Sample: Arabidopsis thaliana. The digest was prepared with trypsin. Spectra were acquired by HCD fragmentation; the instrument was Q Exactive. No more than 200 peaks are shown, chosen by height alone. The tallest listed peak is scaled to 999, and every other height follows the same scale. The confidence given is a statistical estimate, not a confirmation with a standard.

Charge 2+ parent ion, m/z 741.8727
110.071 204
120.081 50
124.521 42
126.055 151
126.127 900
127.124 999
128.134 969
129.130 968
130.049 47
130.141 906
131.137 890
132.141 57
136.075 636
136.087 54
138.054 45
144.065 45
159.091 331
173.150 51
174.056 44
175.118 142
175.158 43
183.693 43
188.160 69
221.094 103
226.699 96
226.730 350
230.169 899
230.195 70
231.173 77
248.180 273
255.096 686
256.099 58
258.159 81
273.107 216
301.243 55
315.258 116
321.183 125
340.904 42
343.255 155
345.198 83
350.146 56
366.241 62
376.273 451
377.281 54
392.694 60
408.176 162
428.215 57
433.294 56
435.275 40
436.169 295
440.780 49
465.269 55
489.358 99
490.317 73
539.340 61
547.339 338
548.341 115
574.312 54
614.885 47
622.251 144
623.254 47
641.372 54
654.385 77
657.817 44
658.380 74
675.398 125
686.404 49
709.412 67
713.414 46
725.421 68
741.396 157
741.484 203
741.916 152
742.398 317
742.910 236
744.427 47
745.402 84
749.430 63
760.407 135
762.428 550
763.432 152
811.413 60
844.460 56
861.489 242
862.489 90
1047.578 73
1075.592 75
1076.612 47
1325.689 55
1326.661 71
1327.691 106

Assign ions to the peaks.
* 376.273 = y(1)
* 490.317 = y(2)
* 547.339 = y(3)
* 675.398 = y(4)
* 762.428 = y(5)
* 861.489 = y(6)
* 1047.578 = y(7)
* 144.065 = b(1)
* 273.107 = b(2)
* 436.169 = b(3)
* 622.251 = b(4)
* 745.402 = y(5)-NH3
* 844.460 = y(6)-NH3
* 255.096 = b(2)-H2O
* 408.176 = a(3)
* 350.146 = internal YW
* 136.075 = immonium Y
* 159.091 = immonium W
* 230.169 = tag ion
* 126.127 = reporter ion
* 127.124 = reporter ion
* 128.134 = reporter ion
* 129.130 = reporter ion
* 130.141 = reporter ion
* 131.137 = reporter ion
* 132.141 = reporter ion M+1
* 231.173 = tag ion M+1
* 256.099 = b(2)-H2O M+1
* 377.281 = y(1) M+1
* 548.341 = y(3) M+1
* 623.254 = b(4) M+1
* 763.432 = y(5) M+1
* 862.489 = y(6) M+1

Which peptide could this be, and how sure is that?
1. [Acetyl]-TEYWVSQGNK[TMT6plex]	99%

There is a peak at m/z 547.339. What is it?
m/z 547.339 = y(3); the last 3 residues (GNK), charge 1+.

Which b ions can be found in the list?
b1, b2, b3 and b4.